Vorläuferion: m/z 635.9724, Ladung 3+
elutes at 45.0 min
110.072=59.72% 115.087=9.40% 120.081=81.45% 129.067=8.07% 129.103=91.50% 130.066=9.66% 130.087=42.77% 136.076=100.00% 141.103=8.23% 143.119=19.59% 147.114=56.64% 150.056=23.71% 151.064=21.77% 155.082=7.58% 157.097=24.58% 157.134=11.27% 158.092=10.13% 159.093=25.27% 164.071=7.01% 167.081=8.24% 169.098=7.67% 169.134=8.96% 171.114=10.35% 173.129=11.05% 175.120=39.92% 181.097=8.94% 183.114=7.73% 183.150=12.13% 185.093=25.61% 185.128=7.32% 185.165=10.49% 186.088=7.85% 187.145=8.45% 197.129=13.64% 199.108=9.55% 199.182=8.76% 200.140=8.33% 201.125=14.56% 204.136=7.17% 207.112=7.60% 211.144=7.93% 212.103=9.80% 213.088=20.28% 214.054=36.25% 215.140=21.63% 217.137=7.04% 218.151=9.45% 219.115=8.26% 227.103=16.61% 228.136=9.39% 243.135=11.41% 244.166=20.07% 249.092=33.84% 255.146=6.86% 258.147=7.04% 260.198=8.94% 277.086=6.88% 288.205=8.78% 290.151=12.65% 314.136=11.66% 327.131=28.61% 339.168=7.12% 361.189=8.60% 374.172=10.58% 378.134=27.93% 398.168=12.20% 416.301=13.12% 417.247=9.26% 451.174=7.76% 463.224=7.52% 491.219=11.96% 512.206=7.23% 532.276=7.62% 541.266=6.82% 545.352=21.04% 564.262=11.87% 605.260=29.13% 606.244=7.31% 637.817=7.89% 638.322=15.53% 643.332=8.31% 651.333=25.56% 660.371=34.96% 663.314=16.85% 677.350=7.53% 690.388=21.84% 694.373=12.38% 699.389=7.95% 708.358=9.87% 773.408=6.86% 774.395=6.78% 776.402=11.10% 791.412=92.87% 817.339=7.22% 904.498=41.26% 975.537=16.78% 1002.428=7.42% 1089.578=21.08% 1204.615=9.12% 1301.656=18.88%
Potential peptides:
1. TM(ox)EINPDNGIMEELRK	confident
PTMs: oxidation on M2 | Monoisotopic mass: 1904.8972 Da | Precursor mass error: -1.0 ppm | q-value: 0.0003 | Observed mass: 1904.895 Da
Fragment matches: 147.114 y1+, 416.301 y3+, 975.537 y8+, 1089.578 y9+, 1204.615 y10+, 1301.656 y11+, 651.333 y11++, 708.358 y12++, 249.092 b2+, 378.134 b3+, 491.219 b4+, 605.260 b5+, 817.339 b7+, 129.103 y1-H2O+, 130.087 y1-NH3+, 200.140 y3-NH3++, 185.093 b2-CH4SO+, 314.136 b3-CH4SO+, 541.266 b5-CH4SO+, 638.322 b6-CH4SO+, 463.224 a4+

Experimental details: Digestion protease: trypsin. MS2 fragmentation method: HCD.